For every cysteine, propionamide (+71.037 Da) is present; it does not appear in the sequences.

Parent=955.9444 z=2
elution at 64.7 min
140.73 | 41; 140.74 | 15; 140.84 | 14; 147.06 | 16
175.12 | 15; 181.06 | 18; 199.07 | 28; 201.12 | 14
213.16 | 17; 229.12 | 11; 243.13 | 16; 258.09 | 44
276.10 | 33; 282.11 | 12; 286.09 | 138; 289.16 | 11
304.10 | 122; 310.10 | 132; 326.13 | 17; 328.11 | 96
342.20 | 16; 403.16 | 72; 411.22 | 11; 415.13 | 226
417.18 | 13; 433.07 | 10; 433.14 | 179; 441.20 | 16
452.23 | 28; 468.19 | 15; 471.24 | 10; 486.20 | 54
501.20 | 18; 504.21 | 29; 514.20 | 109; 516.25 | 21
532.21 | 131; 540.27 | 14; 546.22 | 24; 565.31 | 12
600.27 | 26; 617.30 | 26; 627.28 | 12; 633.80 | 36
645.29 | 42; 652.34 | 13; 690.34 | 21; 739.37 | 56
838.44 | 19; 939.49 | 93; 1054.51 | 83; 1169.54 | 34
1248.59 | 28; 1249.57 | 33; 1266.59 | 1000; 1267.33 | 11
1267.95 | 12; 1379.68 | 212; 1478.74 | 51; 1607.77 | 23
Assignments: 175.12 is y1 +R; 289.16 is y2 +N; 452.23 is y3 +Y; 565.31 is y4 +L; 652.34 is y5 +S; 739.37 is y6 +S; 838.44 is y7 +V; 939.49 is y8 +T; 1054.51 is y9 +D; 1169.54 is y10 +D; 1266.59 is y11 +P; 633.80 is y11++; 1379.68 is y12 +L; 690.34 is y12++; 1478.74 is y13 +V; 1607.77 is y14 +E; 304.10 is b2 +EC; 433.14 is b3 +E; 532.21 is b4 +V; 645.29 is b5 +L; 1248.59 is y11-H2O; 1249.57 is y11-NH3; 286.09 is b2-H2O; 415.13 is b3-H2O; 514.20 is b4-H2O; 627.28 is b5-H2O; 276.10 is a2; 504.21 is a4; 617.30 is a5; 201.12 is int. TV; 213.16 is int. VL; 229.12 is int. EV; 328.11 is int. PDD; 342.20 is int. EVL; 403.16 is int. CEV; 441.20 is int. LPDD; 516.25 is int. CEVL
Candidates:
#1 ECEVLPDDTVSSLYNR	99%
Precursor mass error: +0.8 ppm
Matched intensity: 84%
Backbone bonds with an ion: 14 of 15
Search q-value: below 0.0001
Species: Bos taurus
Precursor neutral mass: 1909.874 Da
Order taken from the database: E1-C2

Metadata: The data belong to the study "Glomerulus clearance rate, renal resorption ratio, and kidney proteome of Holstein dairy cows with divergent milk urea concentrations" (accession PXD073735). Sample organism: Bos taurus. Cleavage enzyme: trypsin. Instrument: Q Exactive HF.